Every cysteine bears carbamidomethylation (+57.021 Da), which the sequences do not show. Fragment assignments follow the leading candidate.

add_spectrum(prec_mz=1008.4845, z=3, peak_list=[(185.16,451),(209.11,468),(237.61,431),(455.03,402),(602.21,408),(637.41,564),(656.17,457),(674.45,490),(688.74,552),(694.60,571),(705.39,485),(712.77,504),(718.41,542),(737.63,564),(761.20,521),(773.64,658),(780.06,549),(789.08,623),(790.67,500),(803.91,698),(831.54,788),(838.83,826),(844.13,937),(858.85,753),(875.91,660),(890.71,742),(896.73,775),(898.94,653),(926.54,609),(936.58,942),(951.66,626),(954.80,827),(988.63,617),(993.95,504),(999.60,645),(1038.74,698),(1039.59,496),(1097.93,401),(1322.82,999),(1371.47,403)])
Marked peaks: no assignments
Best hit: unidentified

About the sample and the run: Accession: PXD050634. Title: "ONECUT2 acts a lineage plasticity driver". Sampled organism(s): Homo sapiens. Experimental condition: treatment: Myc-Trap pull-down (bait ONECUT2-myc); extract: Myc-Trap immunoprecipitate, in-gel tryptic digest. The proteins were cleaved with trypsin. Data acquired on Orbitrap Fusion Lumos. Fragments were measured at unit resolution, so match them within 0.5 m/z.